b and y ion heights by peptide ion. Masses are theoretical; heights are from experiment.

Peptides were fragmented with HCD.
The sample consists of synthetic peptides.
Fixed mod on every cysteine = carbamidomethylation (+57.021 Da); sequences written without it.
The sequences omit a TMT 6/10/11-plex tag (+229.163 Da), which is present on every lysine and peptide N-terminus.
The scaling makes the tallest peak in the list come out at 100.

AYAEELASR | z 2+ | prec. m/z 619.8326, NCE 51
> 175.119;100 <y1>
> 262.151;19 <y2>
> 301.207;94 <b1>
> 333.188;13 <y3>
> 446.272;28 <y4>
> 464.271;90 <b2>
> 535.308;84 <b3>
> 575.315;12 <y5>
> 664.350;93 <b4>
> 704.357;3 <y6>
> 775.394;6 <y7>
> 793.393;38 <b5>
> 906.477;2 <b6>
> 938.458;3 <y8>

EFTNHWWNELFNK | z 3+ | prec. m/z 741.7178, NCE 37
> 359.213;24 <b1>
> 376.276;24 <y1>
> 429.719;61 <b5 2+>
> 490.319;38 <y2>
> 506.281;6 <b2>
> 522.759;27 <b6 2+>
> 590.322;2 <y7 2+>
> 607.329;12 <b3>
> 615.798;9 <b7 2+>
> 637.387;53 <y3>
> 672.820;14 <b8 2+>
> 721.372;100 <b4>
> 737.341;20 <b9 2+>
> 750.471;31 <y4>
> 793.883;2 <b10 2+>
> 858.431;61 <b5>
> 859.436;20 <y11 2+>
> 879.514;17 <y5>
> 993.557;34 <y6>
> 1044.510;6 <b6>
> 1179.636;27 <y7>
> 1365.715;3 <y8>

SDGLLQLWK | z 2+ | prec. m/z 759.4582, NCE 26
> 317.202;15 <b1>
> 376.276;52 <y1>
> 432.229;100 <b2>
> 489.251;7 <b3>
> 562.355;47 <y2>
> 602.335;27 <b4>
> 675.439;28 <y3>
> 715.419;31 <b5>
> 803.498;22 <y4>
> 843.477;24 <b6>
> 916.582;13 <y5>
> 956.561;22 <b7>
> 1029.666;2 <y6>
> 1086.687;33 <y7>
> 1142.641;12 <b8>
> 1201.714;5 <y8>

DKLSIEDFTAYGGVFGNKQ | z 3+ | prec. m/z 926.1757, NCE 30
> 147.076;20 <y1>
> 345.197;43 <b1>
> 504.334;15 <y2>
> 618.377;12 <y3>
> 630.366;91 <b7 2+>
> 675.399;48 <y4>
> 703.900;49 <b8 2+>
> 754.424;65 <b9 2+>
> 789.943;100 <b10 2+>
> 822.467;56 <y5>
> 871.474;49 <b11 2+>
> 899.985;32 <b12 2+>
> 928.496;62 <b13 2+>
> 978.030;25 <b14 2+>
> 978.557;43 <y7>
> 1035.578;62 <y8>
> 1198.642;32 <y9>
> 1269.679;22 <y10>

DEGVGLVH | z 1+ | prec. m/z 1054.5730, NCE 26
> 156.077;2 <y1>
> 255.145;2 <y2>
> 345.197;2 <b1>
> 425.251;3 <y4>
> 474.240;5 <b2>
> 531.261;2 <b3>
> 581.341;5 <y6>
> 630.330;13 <b4>
> 687.351;11 <b5>
> 710.383;8 <y7>
> 800.435;45 <b6>
> 899.504;100 <b7>

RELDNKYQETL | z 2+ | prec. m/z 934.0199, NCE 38
> 132.102;1 <y1>
> 233.150;3 <y2>
> 386.271;19 <b1>
> 515.314;8 <b2>
> 607.867;14 <b6 2+>
> 628.398;7 <b3>
> 689.398;18 <b7 2+>
> 743.425;100 <b4>
> 753.427;36 <b8 2+>
> 817.949;41 <b9 2+>
> 857.468;10 <b5>
> 868.473;16 <b10 2+>
> 1010.572;4 <y6>
> 1124.615;38 <y7>
> 1239.642;4 <y8>
> 1352.726;4 <y9>
> 1481.769;5 <y10>

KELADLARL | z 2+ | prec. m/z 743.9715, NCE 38
> 288.203;4 <y2>
> 359.240;39 <y3>
> 450.800;6 <b4 2+>
> 472.324;100 <y4>
> 508.313;65 <b5 2+>
> 564.855;23 <b6 2+>
> 587.351;3 <y5>
> 587.428;11 <b1>
> 600.374;22 <b7 2+>
> 658.388;9 <y6>
> 678.424;23 <b8 2+>
> 716.471;16 <b2>
> 771.472;13 <y7>
> 829.555;6 <b3>
> 1015.619;64 <b5>
> 1128.703;7 <b6>
> 1199.740;8 <b7>

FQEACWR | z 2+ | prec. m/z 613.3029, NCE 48
> 175.119;85 <y1>
> 361.198;21 <y2>
> 377.239;60 <b1>
> 505.297;68 <b2>
> 521.229;7 <y3>
> 592.266;34 <y4>
> 634.340;100 <b3>
> 705.377;35 <b4>
> 721.309;7 <y5>
> 849.367;7 <y6>
> 865.408;7 <b5>

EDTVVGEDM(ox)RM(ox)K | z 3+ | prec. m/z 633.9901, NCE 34
> 340.210;5 <y3 2+>
> 359.213;14 <b1>
> 376.276;21 <y1>
> 413.727;100 <y4 2+>
> 471.241;9 <y5 2+>
> 474.240;40 <b2>
> 523.311;7 <y2>
> 575.287;14 <b3>
> 674.356;26 <b4>
> 689.330;2 <b10 2+>
> 713.865;5 <y10 2+>
> 773.424;19 <b5>
> 830.446;9 <b6>
> 959.488;9 <b7>
> 1074.515;49 <b8>

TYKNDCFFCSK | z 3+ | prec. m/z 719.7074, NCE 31
> 331.218;8 <b1>
> 376.276;18 <y1>
> 426.273;5 <b3 2+>
> 463.308;18 <y2>
> 483.295;5 <b4 2+>
> 494.281;3 <b2>
> 540.808;100 <b5 2+>
> 620.823;18 <b6 2+>
> 623.338;25 <y3>
> 694.358;26 <b7 2+>
> 767.892;21 <b8 2+>
> 770.407;25 <y4>
> 832.420;7 <y9 2+>
> 847.907;10 <b9 2+>
> 891.423;3 <b10 2+>
> 913.952;11 <y10 2+>
> 917.475;12 <y5>
> 1077.506;42 <y6>
> 1080.609;5 <b5>
> 1192.533;4 <y7>
> 1306.576;3 <y8>

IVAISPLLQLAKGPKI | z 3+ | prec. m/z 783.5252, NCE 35
> 343.254;88 <b1>
> 442.323;56 <b2>
> 489.360;4 <y2>
> 500.850;19 <y5 2+>
> 513.360;72 <b3>
> 536.368;28 <y6 2+>
> 586.413;38 <y3>
> 592.910;25 <y7 2+>
> 626.444;66 <b4>
> 643.434;100 <y4>
> 656.939;27 <y8 2+>
> 713.476;91 <b5>
> 770.024;3 <y10 2+>
> 818.550;62 <y11 2+>
> 853.571;52 <b12 2+>
> 862.066;62 <y12 2+>
> 882.082;21 <b13 2+>
> 918.608;22 <y13 2+>
> 923.613;34 <b7>
> 954.127;30 <y14 2+>
> 1000.692;30 <y5>
> 1003.661;52 <y15 2+>
> 1036.697;14 <b8>
> 1071.729;34 <y6>
> 1164.755;8 <b9>
> 1184.813;16 <y7>
> 1312.872;10 <y8>
> 1348.877;4 <b11>
> 1425.956;3 <y9>
> 1636.093;4 <y11>

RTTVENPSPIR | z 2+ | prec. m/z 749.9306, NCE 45
> 175.119;100 <y1>
> 385.256;15 <y3>
> 386.271;14 <b1>
> 408.742;19 <b5 2+>
> 465.764;33 <b6 2+>
> 514.290;13 <b7 2+>
> 569.341;19 <y5>
> 588.367;6 <b3>
> 683.383;24 <y6>
> 812.426;7 <y7>
> 816.478;20 <b5>
> 911.495;8 <y8>
> 930.521;31 <b6>
> 1012.542;8 <y9>
> 1113.590;12 <y10>
> 1114.605;5 <b8>